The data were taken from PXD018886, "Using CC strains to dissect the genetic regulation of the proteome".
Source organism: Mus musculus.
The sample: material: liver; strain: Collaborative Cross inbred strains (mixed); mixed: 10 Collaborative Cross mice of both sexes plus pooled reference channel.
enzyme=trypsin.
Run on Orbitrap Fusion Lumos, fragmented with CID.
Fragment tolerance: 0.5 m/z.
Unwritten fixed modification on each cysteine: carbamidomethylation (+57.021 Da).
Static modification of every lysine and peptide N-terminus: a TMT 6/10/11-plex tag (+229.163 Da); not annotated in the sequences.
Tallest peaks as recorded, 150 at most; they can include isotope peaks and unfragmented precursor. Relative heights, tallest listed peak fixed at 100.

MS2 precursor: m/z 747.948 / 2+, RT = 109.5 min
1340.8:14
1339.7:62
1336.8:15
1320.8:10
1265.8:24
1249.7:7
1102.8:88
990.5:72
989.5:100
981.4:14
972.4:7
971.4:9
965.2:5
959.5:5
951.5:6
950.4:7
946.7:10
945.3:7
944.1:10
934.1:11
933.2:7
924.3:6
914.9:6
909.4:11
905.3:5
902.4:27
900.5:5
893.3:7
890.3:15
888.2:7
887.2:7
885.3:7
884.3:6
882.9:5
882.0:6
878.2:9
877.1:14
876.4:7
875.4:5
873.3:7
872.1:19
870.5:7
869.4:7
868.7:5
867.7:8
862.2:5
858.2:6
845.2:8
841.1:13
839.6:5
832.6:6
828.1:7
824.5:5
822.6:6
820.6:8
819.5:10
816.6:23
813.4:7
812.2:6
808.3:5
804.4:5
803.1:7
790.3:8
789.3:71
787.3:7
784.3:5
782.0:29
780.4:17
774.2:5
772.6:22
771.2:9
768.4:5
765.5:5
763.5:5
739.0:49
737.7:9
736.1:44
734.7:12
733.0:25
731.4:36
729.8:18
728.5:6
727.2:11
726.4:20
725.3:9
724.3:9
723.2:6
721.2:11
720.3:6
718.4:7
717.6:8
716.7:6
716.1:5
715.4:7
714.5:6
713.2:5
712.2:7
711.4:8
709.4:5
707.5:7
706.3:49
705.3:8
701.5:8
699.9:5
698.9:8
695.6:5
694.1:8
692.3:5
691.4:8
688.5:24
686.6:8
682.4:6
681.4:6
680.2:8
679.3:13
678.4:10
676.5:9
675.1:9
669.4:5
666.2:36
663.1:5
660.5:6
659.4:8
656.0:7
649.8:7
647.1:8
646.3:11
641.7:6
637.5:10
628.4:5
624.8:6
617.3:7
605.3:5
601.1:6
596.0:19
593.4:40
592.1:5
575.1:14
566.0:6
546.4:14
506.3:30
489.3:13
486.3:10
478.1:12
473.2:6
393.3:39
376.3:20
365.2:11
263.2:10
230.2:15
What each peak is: 605.3 -> y5 | 789.3 -> y7 +PS | 989.5 -> y9 +SL | 1102.8 -> y10 +L | 593.4 -> b3 +YLS | 706.3 -> b4 +L | 1249.7 -> b9 | 1320.8 -> b10 +A | 365.2 -> a1 | 678.4 -> a4 | 393.3 -> y3 or b1 | 489.3 -> y4-NH3 or b2-NH3 | 506.3 -> y4 or b2 | 739.0 -> precursor-H2O++ | 707.5 -> b4 M+1 | 790.3 -> y7 M+1 | 990.5 -> y9 M+1
Ranked matches:
1. YLSLPSVIFAR [0.99]
Monoisotopic mass: 1493.8809 Da | Matched intensity: 31% | Protein's organism: Mus musculus | Precursor neutral mass: 1493.881 Da